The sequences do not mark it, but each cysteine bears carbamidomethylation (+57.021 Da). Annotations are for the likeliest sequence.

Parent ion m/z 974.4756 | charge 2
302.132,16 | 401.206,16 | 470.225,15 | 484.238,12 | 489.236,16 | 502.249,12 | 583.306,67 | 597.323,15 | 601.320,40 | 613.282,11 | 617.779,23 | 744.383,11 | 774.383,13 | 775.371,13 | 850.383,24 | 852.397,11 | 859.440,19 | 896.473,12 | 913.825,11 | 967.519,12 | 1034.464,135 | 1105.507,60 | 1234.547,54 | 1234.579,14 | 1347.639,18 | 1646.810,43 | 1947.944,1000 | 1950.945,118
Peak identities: y7 (850.383), y9 +PS (1034.464), y10 +A (1105.507), y11 +E (1234.547), y11²⁺ (617.779), y12 +L (1347.639), y14²⁺ +SI (774.383), y15 +V (1646.810), y16²⁺ +A (859.440), b3 +TEA (302.132), b4 +V (401.206), b6 +SI (601.320), b5-H2O (470.225), b6-H2O (583.306), b9-H2O (896.473), prec (1947.944)
Match: TEAVSILEAPSHCGYSVK
Confidence: fairly high, 90%
Precursor mass error: -2.1 ppm
Explained intensity: 86%
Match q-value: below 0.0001
Observed mass: 1946.937 Da

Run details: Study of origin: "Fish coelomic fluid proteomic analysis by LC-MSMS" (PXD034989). The digestion used trypsin. The spectra were recorded on timsTOF Pro.